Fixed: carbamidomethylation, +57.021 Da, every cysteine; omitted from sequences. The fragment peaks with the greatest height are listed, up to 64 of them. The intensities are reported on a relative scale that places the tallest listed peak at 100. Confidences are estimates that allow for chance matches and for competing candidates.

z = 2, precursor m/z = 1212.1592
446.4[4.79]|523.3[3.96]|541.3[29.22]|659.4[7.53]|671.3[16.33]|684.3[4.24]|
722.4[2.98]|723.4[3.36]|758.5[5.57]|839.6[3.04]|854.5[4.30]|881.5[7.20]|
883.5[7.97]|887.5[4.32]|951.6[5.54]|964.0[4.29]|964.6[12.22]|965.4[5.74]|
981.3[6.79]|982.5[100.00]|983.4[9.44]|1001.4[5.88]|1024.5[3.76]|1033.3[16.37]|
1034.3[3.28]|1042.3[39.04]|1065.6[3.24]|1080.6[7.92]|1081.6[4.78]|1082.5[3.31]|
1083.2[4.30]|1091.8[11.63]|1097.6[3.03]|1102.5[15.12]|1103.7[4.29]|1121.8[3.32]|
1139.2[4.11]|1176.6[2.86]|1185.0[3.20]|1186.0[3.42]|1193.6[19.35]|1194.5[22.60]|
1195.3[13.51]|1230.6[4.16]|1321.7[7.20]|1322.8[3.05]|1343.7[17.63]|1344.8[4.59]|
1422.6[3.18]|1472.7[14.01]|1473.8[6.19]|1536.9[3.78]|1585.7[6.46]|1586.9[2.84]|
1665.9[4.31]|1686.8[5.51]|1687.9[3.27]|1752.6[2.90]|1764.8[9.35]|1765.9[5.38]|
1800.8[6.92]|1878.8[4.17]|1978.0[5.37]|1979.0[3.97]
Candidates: {"KIVPNANTLELQTNEVNVDAIK": 0.99}
PTMs: none; Precursor mass error: -1.2 ppm; Precursor neutral mass: 2422.304 Da
Annotation:
ion	m/z
y_6	659.4
y_7	758.5
y_8	887.5
y_9	1001.4
y_10	1102.5
y_11	1230.6
y_12	1343.7
y_13	1472.7
y_14	1585.7
y_15	1686.8
y_16	1800.8
y_19^2	1042.3
y_20^2	1091.8
b_9	951.6
b_10	1080.6
b_11	1193.6
b_12	1321.7
b_15	1665.9
b_16	1764.8
b_17	1878.8
b_18	1978.0
b_11-17	1176.6
b_10 13C	1081.6
b_12 13C	1322.8
y_12 13C	1344.8
y_13 13C	1473.8
y_15 13C	1687.9
b_16 13C	1765.9
b_18 13C	1979.0

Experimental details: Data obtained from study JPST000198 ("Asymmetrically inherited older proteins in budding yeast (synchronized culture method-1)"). The sample originates from Saccharomyces cerevisiae. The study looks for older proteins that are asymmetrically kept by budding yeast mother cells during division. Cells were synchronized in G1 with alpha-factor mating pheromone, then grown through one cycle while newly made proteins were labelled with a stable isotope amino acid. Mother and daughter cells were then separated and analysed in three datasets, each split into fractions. The sample: material: daughter cells; treatment: alpha-factor synchronization; time: one cell cycle after G1 release; fraction: fraction 6. The digesting enzyme was trypsin. Mass spectrometer used: LTQ Orbitrap. Fragments were measured at unit resolution, so match them within 0.5 m/z.